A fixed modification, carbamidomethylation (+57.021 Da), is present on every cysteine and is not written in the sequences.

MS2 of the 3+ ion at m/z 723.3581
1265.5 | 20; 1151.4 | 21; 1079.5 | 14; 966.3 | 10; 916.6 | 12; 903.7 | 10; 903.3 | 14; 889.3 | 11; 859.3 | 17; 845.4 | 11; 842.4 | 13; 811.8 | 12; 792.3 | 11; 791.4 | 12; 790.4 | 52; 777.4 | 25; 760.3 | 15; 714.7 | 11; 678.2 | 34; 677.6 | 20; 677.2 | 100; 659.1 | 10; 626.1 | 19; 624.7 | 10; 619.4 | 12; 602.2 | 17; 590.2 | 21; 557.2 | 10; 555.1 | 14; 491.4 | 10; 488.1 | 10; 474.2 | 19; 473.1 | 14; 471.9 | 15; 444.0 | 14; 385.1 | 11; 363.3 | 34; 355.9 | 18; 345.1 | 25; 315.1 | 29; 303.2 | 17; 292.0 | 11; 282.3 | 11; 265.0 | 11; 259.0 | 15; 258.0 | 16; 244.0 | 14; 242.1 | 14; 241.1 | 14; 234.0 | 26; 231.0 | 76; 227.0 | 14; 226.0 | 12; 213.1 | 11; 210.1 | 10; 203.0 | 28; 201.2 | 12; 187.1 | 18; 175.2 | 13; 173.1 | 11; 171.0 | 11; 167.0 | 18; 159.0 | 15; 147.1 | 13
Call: TEEELKEYENLISVQESK
ID confidence: 99%
Alternatives: none
Elemental formula: C93H150N22O37 | Theoretical neutral mass: 2167.0532 Da | Precursor error: -0.3 ppm | Matched intensity: 45% | Measured neutral mass: 2167.052 Da
Fragment annotation: y1 at 147.1, a2 at 203.0, b2-H2O at 213.1, b2 at 231.0, y2 at 234.0, y3-H2O at 345.1, y3 at 363.3, y4-NH3 at 474.2, y4 at 491.4, y5 at 590.2, b5 at 602.2, y6 at 677.2, y7 at 790.4, y7 13C at 791.4, b7-NH3 at 842.4, b7 at 859.3, y8 or b15++ at 903.3, b9 at 1151.4, b10 at 1265.5

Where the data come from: Proteins were subjected to digestion with trypsin. The data were collected using HCD fragmentation. Expect fragment mass errors of up to 0.5 m/z.